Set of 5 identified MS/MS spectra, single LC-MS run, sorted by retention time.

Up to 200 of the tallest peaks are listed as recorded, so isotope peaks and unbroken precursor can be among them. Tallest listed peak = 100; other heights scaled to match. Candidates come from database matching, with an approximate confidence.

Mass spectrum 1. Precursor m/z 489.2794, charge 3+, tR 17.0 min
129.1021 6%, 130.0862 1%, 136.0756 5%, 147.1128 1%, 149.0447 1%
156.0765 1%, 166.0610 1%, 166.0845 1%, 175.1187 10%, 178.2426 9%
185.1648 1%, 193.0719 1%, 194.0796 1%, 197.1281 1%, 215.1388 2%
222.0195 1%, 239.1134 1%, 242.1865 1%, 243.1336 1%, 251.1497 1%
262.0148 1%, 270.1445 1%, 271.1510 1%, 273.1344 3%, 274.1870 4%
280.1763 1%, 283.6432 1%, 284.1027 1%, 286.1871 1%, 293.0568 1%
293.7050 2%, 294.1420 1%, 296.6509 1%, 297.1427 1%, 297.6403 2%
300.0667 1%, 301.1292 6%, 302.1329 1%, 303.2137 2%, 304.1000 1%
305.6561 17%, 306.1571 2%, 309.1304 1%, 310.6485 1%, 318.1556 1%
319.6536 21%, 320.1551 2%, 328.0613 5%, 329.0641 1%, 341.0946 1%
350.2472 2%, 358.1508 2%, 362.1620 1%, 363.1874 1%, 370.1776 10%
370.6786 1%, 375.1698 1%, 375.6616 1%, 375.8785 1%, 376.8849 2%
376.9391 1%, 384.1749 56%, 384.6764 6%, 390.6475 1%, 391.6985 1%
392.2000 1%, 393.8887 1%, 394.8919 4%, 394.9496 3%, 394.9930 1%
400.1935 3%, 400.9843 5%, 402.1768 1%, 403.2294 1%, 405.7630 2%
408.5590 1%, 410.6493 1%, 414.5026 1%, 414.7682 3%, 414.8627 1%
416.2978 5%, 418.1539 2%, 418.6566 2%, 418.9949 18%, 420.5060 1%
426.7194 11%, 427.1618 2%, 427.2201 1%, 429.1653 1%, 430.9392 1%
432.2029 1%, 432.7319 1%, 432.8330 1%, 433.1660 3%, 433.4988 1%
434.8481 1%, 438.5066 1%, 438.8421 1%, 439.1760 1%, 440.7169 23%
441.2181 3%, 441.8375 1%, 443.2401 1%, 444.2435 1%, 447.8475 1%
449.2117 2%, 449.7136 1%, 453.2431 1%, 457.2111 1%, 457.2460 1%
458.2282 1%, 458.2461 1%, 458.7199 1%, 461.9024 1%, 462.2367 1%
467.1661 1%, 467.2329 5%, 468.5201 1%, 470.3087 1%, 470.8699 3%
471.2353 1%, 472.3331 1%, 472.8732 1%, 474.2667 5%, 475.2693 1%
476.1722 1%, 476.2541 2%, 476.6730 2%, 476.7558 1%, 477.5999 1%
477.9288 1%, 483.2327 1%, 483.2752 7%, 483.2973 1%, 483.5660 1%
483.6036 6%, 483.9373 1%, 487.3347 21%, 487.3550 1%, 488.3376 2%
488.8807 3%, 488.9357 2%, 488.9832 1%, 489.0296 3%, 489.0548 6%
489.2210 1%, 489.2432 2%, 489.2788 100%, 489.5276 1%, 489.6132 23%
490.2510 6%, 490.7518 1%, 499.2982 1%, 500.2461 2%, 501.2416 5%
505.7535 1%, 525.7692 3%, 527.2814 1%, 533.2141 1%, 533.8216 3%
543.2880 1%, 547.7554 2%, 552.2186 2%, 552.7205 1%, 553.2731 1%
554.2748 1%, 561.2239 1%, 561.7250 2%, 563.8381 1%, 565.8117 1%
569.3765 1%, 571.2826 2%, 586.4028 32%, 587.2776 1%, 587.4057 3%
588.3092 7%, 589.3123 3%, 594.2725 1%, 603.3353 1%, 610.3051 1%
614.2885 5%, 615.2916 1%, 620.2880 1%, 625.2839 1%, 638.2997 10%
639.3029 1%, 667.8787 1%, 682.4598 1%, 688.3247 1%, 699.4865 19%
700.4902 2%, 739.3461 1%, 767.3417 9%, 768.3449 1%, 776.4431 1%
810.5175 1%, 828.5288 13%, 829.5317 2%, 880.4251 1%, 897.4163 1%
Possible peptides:
- NRETHEIVALKR, very high
Chemical formula: C62H108N22O19 | Monoisotopic mass: 1464.8161 Da | Precursor error: +0.2 ppm | Explained intensity: 60% | Source protein: Cyclin-dependent kinase 5 (CDK5, Q00535)
Peak labels: parent³⁺ 489.2788 | b6²⁺ 384.1749 | y5 586.4028 | parent³⁺+i 489.6132 | b7²⁺ 440.7169 | y4 487.3347 | b5²⁺ 319.6536 | y6 699.4865 | y7 828.5288 | y1 175.1187 | b5 638.2997 | b6 767.3417 | parent-H2O³⁺ 483.2752 | parent-NH3³⁺ 483.6036 | b6²⁺+i 384.6764 | b4 501.2416 | y3 416.2978 | b9²⁺ 525.7692 | b7²⁺+i 441.2181 | y5+i 587.4057 | y7²⁺ 414.7682 | b3 400.1935 | y9²⁺ 533.8216 | y6+i 700.4902 | y6²⁺ 350.2472 | y7-H2O²⁺ 405.7630 | y2 303.2137 | y7+i 829.5317 | b5²⁺+i 320.1551 | internal EI-CO 215.1388 | y4+i 488.3376 | y5²⁺ 293.7050 | y5-NH3 569.3765 | b5-H2O²⁺ 310.6485 | b7 880.4251 | b6-NH3²⁺ 375.6616 | parent-NH3³⁺+i 483.9373 | b4-H2O 483.2327 | b6+i 768.3449 | y6-NH3 682.4598 | y11-NH3²⁺ 667.8787 | internal EI 243.1336 | internal TH 239.1134 | a5 610.3051 | y2-NH3 286.1871 | y8²⁺ 483.2973 | internal LK 242.1865 | b7-NH3²⁺ 432.2029 | b6-H2O²⁺ 375.1698 | a6 739.3461 | b5-H2O 620.2880 | b5+i 639.3029 | y7-H2O 810.5175 | y4-NH3 470.3087

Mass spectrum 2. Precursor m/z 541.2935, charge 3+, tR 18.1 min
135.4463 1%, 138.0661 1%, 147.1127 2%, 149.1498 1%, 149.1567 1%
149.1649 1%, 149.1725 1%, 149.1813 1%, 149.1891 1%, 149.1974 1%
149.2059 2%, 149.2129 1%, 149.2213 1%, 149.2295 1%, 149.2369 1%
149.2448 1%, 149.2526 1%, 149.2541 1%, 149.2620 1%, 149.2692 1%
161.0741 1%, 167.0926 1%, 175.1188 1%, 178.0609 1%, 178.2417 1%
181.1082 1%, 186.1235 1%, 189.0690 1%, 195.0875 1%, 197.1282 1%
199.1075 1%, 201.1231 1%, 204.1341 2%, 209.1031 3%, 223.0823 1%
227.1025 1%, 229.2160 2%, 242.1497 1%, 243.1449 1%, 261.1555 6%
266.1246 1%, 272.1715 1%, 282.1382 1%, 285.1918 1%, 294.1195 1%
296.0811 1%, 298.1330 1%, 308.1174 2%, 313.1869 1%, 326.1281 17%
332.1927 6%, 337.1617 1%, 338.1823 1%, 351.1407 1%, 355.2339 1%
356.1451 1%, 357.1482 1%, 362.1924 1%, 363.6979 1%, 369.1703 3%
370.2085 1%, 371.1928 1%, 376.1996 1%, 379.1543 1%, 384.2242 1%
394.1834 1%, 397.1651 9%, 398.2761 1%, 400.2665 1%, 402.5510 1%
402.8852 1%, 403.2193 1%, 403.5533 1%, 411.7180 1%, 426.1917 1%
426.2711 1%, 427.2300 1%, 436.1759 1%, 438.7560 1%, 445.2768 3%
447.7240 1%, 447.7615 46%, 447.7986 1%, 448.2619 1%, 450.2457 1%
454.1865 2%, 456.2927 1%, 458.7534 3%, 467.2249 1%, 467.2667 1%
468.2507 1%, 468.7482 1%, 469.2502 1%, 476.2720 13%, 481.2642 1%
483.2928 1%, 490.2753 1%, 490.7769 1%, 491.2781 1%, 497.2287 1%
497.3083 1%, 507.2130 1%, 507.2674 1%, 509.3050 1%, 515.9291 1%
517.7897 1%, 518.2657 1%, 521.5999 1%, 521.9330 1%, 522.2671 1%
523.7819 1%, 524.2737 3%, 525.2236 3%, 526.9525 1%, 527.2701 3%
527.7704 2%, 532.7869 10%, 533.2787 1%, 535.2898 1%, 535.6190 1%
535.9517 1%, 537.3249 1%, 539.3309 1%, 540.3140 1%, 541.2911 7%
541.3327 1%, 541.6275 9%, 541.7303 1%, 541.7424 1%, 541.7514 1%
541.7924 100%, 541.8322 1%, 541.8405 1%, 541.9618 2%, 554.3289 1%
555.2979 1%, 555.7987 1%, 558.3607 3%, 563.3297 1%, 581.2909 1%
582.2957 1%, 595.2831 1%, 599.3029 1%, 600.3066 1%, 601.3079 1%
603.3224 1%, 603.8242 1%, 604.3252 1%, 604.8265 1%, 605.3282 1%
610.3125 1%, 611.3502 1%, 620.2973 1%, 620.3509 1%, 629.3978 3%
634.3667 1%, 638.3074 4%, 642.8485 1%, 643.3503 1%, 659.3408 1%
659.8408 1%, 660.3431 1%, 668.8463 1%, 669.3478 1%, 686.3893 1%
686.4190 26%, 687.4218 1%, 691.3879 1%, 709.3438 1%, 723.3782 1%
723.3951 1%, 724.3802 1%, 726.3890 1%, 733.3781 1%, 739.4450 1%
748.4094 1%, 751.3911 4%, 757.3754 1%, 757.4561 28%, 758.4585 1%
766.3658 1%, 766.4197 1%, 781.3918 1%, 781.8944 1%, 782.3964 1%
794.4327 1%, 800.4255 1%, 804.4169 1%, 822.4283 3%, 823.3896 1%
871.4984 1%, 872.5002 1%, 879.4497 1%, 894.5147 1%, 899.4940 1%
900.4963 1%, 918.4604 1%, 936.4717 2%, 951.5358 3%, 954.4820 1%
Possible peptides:
- RVTVTEGGVKQEYR, high
Chemical formula: C69H116N22O23 | Monoisotopic mass: 1620.8584 Da | Precursor error: +0.2 ppm | Explained intensity: 6% | Source protein: RNA 2'-O-methyltransferase FBLL1 (FBLL1, A6NHQ2)
Peak labels: parent³⁺+i 541.6275 | parent³⁺ 541.2911 | y2 338.1823 | y4 595.2831 | b8 800.4255 | b6 686.3893 | y8²⁺ 468.7482 | b9 899.4940 | y5 723.3782 | parent-NH3³⁺ 535.6190 | b9²⁺ 450.2457 | parent-NH3³⁺+i 535.9517 | b12²⁺+i 643.3503 | y8²⁺+i 469.2502 | b12²⁺ 642.8485 | a9 871.4984 | y1 175.1188 | b4 456.2927 | y5²⁺ 362.1924 | b9+i 900.4963 | y5+i 724.3802 | parent-H2O³⁺ 535.2898 | b5-H2O 539.3309 | y3 467.2249 | a9+i 872.5002
Another precursor seems to contribute: MGHAGAIIAGGK, 2+, precursor 541.79. Ions: y1 147.1127 | b2 189.0690 | y2 204.1341 | y3 261.1555 | b3 326.1281 | y4 332.1927 | b4 397.1651 | y5 445.2768 | b5 454.1865 | b6 525.2236 | y6 558.3607 | y7 629.3978 | b7 638.3074 | y8 686.4190 | b8 751.3911 | y9 757.4561 | b9 822.4283 | b10 879.4497 | y10 894.5147 | b11 936.4717 | y11 951.5358

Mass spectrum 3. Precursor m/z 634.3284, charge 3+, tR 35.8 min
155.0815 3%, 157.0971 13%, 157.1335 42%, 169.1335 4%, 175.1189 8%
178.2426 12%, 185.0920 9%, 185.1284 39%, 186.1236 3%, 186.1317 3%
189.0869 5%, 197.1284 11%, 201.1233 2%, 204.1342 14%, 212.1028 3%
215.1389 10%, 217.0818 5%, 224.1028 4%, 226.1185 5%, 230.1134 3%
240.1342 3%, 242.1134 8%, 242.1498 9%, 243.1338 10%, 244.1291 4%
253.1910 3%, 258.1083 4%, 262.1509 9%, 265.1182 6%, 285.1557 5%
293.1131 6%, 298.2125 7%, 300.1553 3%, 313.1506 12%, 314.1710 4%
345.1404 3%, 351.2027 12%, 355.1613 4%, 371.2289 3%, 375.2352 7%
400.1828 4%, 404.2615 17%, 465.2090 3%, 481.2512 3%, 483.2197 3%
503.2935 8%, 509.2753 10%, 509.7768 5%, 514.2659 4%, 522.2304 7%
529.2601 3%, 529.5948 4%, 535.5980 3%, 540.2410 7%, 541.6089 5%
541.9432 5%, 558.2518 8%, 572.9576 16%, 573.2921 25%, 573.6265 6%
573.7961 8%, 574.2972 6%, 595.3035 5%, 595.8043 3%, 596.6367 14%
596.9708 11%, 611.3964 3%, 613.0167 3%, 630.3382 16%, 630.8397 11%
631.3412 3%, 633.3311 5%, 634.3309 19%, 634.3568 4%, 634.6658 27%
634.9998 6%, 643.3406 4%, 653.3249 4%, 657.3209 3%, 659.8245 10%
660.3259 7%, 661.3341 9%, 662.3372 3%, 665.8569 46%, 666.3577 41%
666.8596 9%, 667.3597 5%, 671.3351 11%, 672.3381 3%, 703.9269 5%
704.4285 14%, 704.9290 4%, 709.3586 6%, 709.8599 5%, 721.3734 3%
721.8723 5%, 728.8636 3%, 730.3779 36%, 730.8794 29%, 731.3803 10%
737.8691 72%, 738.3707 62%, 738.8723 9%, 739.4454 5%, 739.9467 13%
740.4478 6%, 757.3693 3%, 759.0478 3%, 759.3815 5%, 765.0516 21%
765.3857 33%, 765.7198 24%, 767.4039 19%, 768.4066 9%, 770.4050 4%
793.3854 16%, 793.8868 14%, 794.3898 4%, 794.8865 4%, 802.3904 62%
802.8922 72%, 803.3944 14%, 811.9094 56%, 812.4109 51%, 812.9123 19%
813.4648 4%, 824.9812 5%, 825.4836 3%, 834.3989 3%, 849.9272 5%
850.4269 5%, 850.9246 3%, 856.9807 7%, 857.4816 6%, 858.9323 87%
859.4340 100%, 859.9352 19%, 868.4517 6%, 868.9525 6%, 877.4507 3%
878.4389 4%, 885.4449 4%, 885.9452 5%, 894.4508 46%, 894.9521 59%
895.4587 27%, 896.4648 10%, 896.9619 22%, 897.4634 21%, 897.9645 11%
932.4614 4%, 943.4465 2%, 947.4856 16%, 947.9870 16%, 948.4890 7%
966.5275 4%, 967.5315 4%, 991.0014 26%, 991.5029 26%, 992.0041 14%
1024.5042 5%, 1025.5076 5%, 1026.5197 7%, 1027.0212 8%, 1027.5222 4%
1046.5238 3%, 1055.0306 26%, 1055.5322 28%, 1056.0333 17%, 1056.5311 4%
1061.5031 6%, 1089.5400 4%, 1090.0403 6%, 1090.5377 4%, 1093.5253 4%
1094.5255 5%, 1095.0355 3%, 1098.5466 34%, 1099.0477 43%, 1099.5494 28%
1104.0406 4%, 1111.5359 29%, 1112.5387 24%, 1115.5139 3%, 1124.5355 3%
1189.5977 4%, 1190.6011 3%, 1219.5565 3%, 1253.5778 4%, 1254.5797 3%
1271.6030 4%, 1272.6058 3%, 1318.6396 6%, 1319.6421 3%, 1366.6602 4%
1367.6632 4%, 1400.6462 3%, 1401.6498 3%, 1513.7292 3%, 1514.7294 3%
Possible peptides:
- LALEGVEKERDFYFGK, high
Chemical formula: C88H133N21O26 | Monoisotopic mass: 1899.9731 Da | Precursor error: -5.1 ppm | Explained intensity: 42% | Source protein: Microtubule-associated protein RP/EB family member 2 (MAPRE2, Q15555)
Peak labels: y14²⁺+i 859.4340 | y14²⁺ 858.9323 | y13²⁺+i 802.8922 | y12²⁺ 737.8691 | y13²⁺ 802.3904 | y12²⁺+i 738.3707 | y15²⁺+i 894.9521 | y15²⁺ 894.4508 | a2 157.1335 | b2 185.1284 | parent³⁺+i 634.6658 | y15²⁺+2i 895.4587 | y14³⁺+i 573.2921 | y14²⁺+2i 859.9352 | parent³⁺ 634.3309 | y14³⁺ 572.9576 | y13-H2O²⁺ 793.3854 | y13-H2O²⁺+i 793.8868 | y2 204.1342 | y13²⁺+2i 803.3944 | y15³⁺ 596.6367 | y3 351.2027 | y15³⁺+i 596.9708 | y10²⁺ 659.8245 | y12²⁺+2i 738.8723 | y5 661.3341 | y10²⁺+i 660.3259 | b3 298.2125 | parent³⁺+2i 634.9998 | y11²⁺ 709.3586 | y8 1061.5031 | y14³⁺+2i 573.6265 | y10 1318.6396 | y11²⁺+i 709.8599 | y14-H2O²⁺ 849.9272 | y9²⁺ 595.3035 | y15-NH3²⁺ 885.9452 | y14-H2O²⁺+i 850.4269 | y9 1189.5977 | y13-H2O²⁺+2i 794.3898 | y15-H2O²⁺ 885.4449 | y7 932.4614 | y13-H2O²⁺+3i 794.8865 | y4 514.2659 | internal ALE 314.1710 | y2-H2O 186.1236 | y9+i 1190.6011 | internal LEG 300.1553 | b2+i 186.1317 | y10+i 1319.6421 | y12-H2O²⁺ 728.8636 | y5+i 662.3372 | y14-H2O²⁺+2i 850.9246 | y9²⁺+i 595.8043

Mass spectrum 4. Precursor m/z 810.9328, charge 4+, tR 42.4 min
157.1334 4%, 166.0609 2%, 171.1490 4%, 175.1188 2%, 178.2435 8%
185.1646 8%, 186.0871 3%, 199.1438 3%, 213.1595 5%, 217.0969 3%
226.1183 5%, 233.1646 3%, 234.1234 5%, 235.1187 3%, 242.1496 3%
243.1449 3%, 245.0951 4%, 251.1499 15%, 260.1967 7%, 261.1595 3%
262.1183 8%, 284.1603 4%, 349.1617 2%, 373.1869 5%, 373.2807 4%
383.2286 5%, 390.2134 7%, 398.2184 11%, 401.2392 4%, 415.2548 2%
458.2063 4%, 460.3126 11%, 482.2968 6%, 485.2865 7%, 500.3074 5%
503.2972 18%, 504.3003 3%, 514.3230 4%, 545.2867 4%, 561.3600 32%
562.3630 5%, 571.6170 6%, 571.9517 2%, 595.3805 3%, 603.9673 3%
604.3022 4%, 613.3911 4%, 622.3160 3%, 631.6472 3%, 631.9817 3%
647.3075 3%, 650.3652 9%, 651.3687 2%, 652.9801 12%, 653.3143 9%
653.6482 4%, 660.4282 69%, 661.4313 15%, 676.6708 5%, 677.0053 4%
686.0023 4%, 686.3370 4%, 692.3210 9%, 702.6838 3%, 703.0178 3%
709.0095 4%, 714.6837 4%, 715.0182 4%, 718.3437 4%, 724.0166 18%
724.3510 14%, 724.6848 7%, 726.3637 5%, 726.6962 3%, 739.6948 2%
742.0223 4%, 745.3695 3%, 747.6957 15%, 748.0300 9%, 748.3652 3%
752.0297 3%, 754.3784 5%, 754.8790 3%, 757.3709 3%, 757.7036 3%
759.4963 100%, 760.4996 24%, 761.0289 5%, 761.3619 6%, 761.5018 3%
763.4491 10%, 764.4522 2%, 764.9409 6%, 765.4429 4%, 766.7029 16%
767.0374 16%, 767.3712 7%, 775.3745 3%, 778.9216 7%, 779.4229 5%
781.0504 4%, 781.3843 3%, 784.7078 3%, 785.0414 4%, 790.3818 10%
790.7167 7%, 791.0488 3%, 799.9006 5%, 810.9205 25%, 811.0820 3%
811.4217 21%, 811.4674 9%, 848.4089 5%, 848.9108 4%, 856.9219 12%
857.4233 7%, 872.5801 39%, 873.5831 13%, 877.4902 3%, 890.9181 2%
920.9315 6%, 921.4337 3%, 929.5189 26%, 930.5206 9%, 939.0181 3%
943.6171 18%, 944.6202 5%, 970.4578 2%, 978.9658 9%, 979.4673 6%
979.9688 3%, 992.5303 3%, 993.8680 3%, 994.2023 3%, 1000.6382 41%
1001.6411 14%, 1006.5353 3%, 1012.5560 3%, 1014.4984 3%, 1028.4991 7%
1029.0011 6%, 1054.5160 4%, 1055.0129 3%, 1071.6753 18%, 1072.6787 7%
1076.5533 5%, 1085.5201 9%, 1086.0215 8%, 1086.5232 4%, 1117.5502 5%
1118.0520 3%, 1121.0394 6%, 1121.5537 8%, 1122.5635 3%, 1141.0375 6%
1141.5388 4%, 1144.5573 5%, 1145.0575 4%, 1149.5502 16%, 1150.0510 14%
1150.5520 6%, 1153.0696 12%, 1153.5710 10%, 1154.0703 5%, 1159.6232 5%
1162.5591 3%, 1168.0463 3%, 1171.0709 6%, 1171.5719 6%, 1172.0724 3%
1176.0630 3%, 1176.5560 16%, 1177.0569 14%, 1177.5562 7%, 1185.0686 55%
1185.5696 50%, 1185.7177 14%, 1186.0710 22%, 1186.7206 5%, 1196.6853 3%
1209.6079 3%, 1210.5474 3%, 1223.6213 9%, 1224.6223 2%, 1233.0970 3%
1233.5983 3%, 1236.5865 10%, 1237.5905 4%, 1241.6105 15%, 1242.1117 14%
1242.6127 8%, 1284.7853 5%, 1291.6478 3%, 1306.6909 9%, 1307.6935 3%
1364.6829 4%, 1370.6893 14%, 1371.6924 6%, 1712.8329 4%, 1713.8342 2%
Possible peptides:
- FNKLFLNEDDKPHNPM(+15.99)VNAGAIVVTSLIK, very high
Chemical formula: C146H234N38O43S | Monoisotopic mass: 3239.7013 Da | Precursor error: +0.3 ppm | Explained intensity: 72% | Source protein: Glutaminase kidney isoform, mitochondrial (GLS, O94925)
Peak labels: y7 759.4963 | y6 660.4282 | b21²⁺ 1185.0686 | b21²⁺+i 1185.5696 | y10 1000.6382 | y8 872.5801 | y5 561.3600 | y7+i 760.4996 | b21²⁺+2i 1186.0710 | b4 503.2972 | y9 943.6171 | y11 1071.6753 | b18³⁺ 724.0166 | b20³⁺ 766.7029 | b21-NH3²⁺ 1176.5560 | b20³⁺+i 767.0374 | b20²⁺ 1149.5502 | b19³⁺ 747.6957 | b22²⁺ 1241.6105 | y6+i 661.4313 | y12 1185.7177 | b20²⁺+i 1150.0510 | b21-NH3²⁺+i 1177.0569 | b18³⁺+i 724.3510 | y10+i 1001.6411 | b22²⁺+i 1242.1117 | y8+i 873.5831 | b14²⁺ 856.9219 | b16³⁺ 652.9801 | y4 460.3126 | b21³⁺ 790.3818 | b6 763.4491 | b10 1236.5865 | b16³⁺+i 653.3143 | b18²⁺ 1085.5201 | b16²⁺ 978.9658 | internal PHNPM(+15.99)V 692.3210 | b19³⁺+i 748.0300 | b5 650.3652 | internal IV-CO 185.1646 | b2 262.1183 | b22²⁺+2i 1242.6127 | b18²⁺+i 1086.0215 | b17²⁺ 1028.4991 | b14²⁺+i 857.4233 | b3 390.2134 | y2 260.1967 | b20³⁺+2i 767.3712 | b18³⁺+2i 724.6848 | y11+i 1072.6787 | b21-NH3²⁺+2i 1177.5562 | b4-H2O 485.2865 | b21³⁺+i 790.7167 | b19²⁺ 1121.0394 | b17²⁺+i 1029.0011 | b14³⁺ 571.6170 | b20²⁺+2i 1150.5520 | b16²⁺+i 979.4673 | b20-NH3²⁺ 1141.0375 | y15²⁺ 764.9409 | y12+i 1186.7206 | b13²⁺ 799.9006 | y13 1284.7853 | y5+i 562.3630 | internal IV 213.1595 | b14-NH3²⁺ 848.4089 | y9+i 944.6202 | b3-NH3 373.1869 | a2 234.1234 | internal NPM(+15.99)V 458.2063 | b15³⁺+i 604.3022 | b2-NH3 245.0951 | b16³⁺+2i 653.6482 | b14 1712.8329 | b18²⁺+2i 1086.5232 | internal VV-CO 171.1490 | y3 373.2807 | b10+i 1237.5905 | b20-NH3²⁺+i 1141.5388 | internal VTSL 401.2392 | b17³⁺ 686.0023 | b17³⁺+i 686.3370 | b14-NH3²⁺+i 848.9108 | b11 1364.6829 | y15²⁺+i 765.4429 | b19³⁺+2i 748.3652 | b22-NH3²⁺ 1233.0970 | b8 1006.5353 | b4+i 504.3003 | internal LF-CO 233.1646 | b21³⁺+2i 791.0488 | b7 877.4902 | y27³⁺+i 994.2023 | internal GAI 242.1496 | b21-H2O²⁺ 1176.0630 | internal PH 235.1187 | y18²⁺ 939.0181 | internal LF 261.1595 | internal NA 186.0871 | b15³⁺ 603.9673 | b16²⁺+2i 979.9688 | b4-H2O²⁺ 243.1449 | internal VV 199.1438 | b22-NH3²⁺+i 1233.5983 | y7+2i 761.5018 | y27³⁺ 993.8680 | b5+i 651.3687 | internal TSLI 415.2548 | internal PHN 349.1617 | b16-NH3²⁺ 970.4578 | b14+i 1713.8342 | b6+i 764.4522 | b14³⁺+i 571.9517

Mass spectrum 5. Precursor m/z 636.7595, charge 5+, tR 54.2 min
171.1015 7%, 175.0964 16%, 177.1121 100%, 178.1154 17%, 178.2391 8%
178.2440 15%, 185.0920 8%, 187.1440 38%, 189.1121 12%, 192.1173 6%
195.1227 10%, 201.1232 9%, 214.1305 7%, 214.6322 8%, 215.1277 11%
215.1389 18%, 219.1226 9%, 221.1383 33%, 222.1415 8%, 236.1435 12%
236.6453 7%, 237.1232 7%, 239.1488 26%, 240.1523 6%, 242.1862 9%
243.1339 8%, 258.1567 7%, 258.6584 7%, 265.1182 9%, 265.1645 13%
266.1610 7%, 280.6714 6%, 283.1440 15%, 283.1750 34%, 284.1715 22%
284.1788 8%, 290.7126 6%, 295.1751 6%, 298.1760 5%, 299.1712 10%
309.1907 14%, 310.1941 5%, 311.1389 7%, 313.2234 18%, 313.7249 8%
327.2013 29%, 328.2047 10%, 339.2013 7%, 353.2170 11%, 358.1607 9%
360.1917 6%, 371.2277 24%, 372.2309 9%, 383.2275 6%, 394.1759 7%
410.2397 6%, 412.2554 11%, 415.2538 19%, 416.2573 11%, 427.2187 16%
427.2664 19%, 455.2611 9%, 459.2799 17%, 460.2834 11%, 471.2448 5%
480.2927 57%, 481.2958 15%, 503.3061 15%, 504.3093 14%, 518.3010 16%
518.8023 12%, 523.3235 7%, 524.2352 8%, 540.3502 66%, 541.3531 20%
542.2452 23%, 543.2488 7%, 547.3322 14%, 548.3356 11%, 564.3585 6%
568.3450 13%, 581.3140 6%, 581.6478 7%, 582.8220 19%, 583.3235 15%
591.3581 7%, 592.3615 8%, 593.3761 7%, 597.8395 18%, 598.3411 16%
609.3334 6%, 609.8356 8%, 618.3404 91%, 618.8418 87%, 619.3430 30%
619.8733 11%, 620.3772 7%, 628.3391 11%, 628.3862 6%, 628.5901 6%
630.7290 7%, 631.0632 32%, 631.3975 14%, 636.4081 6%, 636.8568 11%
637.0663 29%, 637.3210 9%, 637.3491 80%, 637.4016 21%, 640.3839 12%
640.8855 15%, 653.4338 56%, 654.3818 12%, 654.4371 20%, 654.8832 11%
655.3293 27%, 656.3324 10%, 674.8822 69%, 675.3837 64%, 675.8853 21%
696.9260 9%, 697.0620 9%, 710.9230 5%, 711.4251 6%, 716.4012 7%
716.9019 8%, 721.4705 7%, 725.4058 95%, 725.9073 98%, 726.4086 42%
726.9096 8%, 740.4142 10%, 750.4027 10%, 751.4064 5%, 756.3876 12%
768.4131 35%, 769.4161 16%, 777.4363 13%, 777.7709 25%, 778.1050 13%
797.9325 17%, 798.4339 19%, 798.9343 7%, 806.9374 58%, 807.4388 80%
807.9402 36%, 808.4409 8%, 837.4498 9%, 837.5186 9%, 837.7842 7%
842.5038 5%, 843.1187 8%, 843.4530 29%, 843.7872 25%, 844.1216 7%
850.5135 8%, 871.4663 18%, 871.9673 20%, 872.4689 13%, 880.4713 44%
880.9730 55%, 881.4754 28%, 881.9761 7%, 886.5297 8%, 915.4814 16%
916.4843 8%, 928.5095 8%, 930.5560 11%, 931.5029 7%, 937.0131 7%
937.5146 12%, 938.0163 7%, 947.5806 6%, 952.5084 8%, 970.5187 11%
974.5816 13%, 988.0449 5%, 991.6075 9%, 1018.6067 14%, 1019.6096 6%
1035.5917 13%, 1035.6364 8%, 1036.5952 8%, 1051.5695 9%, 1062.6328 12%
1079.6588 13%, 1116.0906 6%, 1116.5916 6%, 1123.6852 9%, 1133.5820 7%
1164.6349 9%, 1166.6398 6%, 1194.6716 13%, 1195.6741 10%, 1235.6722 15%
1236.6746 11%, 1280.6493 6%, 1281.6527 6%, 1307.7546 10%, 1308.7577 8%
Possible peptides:
- IKQGLLPSLEDLLFYTIAEGQEKIPVHK, very high
Chemical formula: C148H239N35O42 | Monoisotopic mass: 3178.7642 Da | Precursor error: -1.0 ppm | Explained intensity: 60% | Source protein: Glutaminase kidney isoform, mitochondrial (GLS, O94925)
Peak labels: b3-NH3²⁺ 177.1121 | y13²⁺+i 725.9073 | y13²⁺ 725.4058 | y11²⁺ 618.3404 | y11²⁺+i 618.8418 | y14²⁺+i 807.4388 | y12²⁺ 674.8822 | b5 540.3502 | y12²⁺+i 675.3837 | y14²⁺ 806.9374 | y4 480.2927 | b6 653.4338 | y15²⁺+i 880.9730 | y15²⁺ 880.4713 | y13²⁺+2i 726.4086 | internal TI-CO 187.1440 | y14²⁺+2i 807.9402 | y11²⁺+2i 619.3430 | y15²⁺+2i 881.4754 | internal PSLEDL 655.3293 | internal EKI 371.2277 | internal PSLED 542.2452 | y2 284.1715 | y12²⁺+2i 675.8853 | y15-H2O²⁺+i 871.9673 | b6+i 654.4371 | b5+i 541.3531 | b4 427.2664 | y10²⁺ 582.8220 | y14-H2O²⁺+i 798.4339 | b11²⁺ 597.8395 | y15-H2O²⁺ 871.4663 | internal TI 215.1389 | y14-H2O²⁺ 797.9325 | y9²⁺ 518.3010 | b11²⁺+i 598.3411 | internal PSLE 427.2187 | y4+i 481.2958 | y11 1235.6722 | y10²⁺+i 583.3235 | internal FY-CO 283.1440 | y15-H2O²⁺+2i 872.4689 | b11 1194.6716 | y9 1035.5917 | b12²⁺ 654.3818 | y25³⁺ 937.5146 | y9²⁺+i 518.8023 | b3-NH3 353.2170 | y11+i 1236.6746 | b12²⁺+i 654.8832 | internal QGLL 412.2554 | internal QGL 299.1712 | b12 1307.7546 | internal PSLEDL+i 656.3324 | b11+i 1195.6741 | internal LED 358.1607 | y10 1164.6349 | internal EKI+i 372.2309 | internal SL 201.1232 | internal YT 265.1182 | b8 837.5186 | b2 242.1862 | y11-H2O²⁺+i 609.8356 | y7 850.5135 | y9+i 1036.5952 | b12+i 1308.7577 | y14²⁺+3i 808.4409 | internal LE 243.1339 | y22³⁺ 843.1187 | internal PS 185.0920 | y13-H2O²⁺+i 716.9019 | y13²⁺+3i 726.9096 | internal FY 311.1389 | internal YT-CO 237.1232 | y14-H2O²⁺+2i 798.9343 | y16²⁺ 937.0131 | b5-NH3 523.3235 | internal PSLED+i 543.2488 | y2-H2O 266.1610 | y5 593.3761 | y6 721.4705 | y15²⁺+3i 881.9761 | y13-H2O²⁺ 716.4012 | b13²⁺+i 711.4251 | y11-H2O²⁺ 609.3334 | b4-NH3 410.2397 | b13²⁺ 710.9230 | internal LEDL 471.2448 | internal LPS 298.1760

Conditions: Species of origin: Homo sapiens. Experimental condition: material: post mortem brain cortex. The digestion used trypsin. Instrument: Orbitrap Fusion Lumos (fragmentation by HCD).